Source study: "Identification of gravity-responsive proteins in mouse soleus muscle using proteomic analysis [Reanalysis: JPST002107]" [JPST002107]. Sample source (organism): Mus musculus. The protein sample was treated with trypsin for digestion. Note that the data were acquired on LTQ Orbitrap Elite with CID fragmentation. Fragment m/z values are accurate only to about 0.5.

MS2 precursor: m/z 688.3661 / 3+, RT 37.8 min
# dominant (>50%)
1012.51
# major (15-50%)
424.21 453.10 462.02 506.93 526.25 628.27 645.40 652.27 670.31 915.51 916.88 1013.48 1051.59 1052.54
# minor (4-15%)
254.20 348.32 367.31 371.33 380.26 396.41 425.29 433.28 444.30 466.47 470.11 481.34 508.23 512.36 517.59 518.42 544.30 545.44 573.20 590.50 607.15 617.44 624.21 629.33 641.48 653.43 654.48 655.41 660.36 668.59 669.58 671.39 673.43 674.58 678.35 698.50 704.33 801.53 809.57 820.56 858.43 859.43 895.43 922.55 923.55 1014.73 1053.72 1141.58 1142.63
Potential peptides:
1. [Carbamidomethyl]-RPIPC[Carbamidomethyl]KLEPGGGAEAQAVR, probability 35%
2. RPIPC[Carbamidomethyl]K[Carbamidomethyl]LEPGGGAEAQAVR, probability 35%
Precursor neutral mass: 2062.076 Da
What each peak is (best match):
| m/z | ion |
|---|---|
| 544.30 | y5 |
| 673.43 | y6 +E |
| 801.53 | y8 +GA |
| 858.43 | y9 +G |
| 915.51 | y10 +G |
| 1012.51 | y11 +P |
| 506.93 | y11²⁺ |
| 1141.58 | y12 +E |
| 628.27 | y13²⁺ +L |
| 820.56 | y16²⁺ +PC[Carbamidomethyl]K |
| 424.21 | b3 +[Carbamidomethyl]-RPI |
| 809.57 | b6 +PC[Carbamidomethyl]K |
| 922.55 | b7 +L |
| 1051.59 | b8 +E |
| 660.36 | b12²⁺ |
| 895.43 | b17²⁺ |
| 655.41 | y6-H2O |
| 462.02 | b7²⁺ or y14³⁺ |
| 526.25 | b8²⁺ or y5-H2O |
| 425.29 | b3 isotope |
| 545.44 | y5 isotope |
| 674.58 | y6 isotope |
| 859.43 | y9 isotope |
| 1013.48 | y11 isotope |
| 1052.54 | b8 isotope |
| 1142.63 | y12 isotope |